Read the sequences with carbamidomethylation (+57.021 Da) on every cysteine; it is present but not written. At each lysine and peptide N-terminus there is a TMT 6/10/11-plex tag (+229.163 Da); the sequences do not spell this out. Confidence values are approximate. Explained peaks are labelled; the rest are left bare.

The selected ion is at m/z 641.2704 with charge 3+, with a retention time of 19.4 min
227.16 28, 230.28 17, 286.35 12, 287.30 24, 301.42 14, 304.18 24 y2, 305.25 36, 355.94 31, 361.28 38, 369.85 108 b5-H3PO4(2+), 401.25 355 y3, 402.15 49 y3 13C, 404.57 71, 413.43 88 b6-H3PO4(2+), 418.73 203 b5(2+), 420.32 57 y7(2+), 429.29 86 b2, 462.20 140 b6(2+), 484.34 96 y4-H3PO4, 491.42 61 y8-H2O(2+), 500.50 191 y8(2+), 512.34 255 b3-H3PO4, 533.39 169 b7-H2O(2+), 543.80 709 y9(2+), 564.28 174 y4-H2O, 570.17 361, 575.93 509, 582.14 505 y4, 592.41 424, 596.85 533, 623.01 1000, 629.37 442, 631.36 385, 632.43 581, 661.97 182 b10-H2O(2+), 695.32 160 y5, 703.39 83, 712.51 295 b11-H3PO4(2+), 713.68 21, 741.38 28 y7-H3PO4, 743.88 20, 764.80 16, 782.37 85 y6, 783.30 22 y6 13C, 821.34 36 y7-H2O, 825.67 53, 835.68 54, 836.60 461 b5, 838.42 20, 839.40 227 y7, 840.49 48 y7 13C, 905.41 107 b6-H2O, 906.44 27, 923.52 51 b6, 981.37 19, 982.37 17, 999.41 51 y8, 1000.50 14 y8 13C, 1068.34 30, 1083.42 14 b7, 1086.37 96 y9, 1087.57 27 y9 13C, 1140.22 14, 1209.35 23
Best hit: AQT(+79.97)PESCGSLT(+79.97)PER 98%
Calculated monoisotopic mass: 1920.7893 Da
Share of listed intensity explained: 51%
From protein: Filamin A-interacting protein 1-like (FILIP1L, Q4L180)
Position in protein: 984-997
Taxon: Homo sapiens
Precursor neutral mass: 1920.789 Da
Stretches of unproven order: A1-Q2, T3-E5, E13-R14

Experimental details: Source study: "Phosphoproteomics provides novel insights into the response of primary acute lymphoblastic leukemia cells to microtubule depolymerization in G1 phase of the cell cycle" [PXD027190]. This sample is of Homo sapiens origin. Sample details: strain: ALL-5 primary acute lymphoblastic leukemia cells; material: cells (G1 phase, elutriated); health: acute lymphoblastic leukemia; medium: Iscove's Modified Dulbecco's Medium with supplements; extract: phosphopeptide enriched (TiO2 and Fe-NTA). Cleaved with trypsin. Run on Orbitrap Fusion Lumos. Fragment tolerance: 0.5 m/z.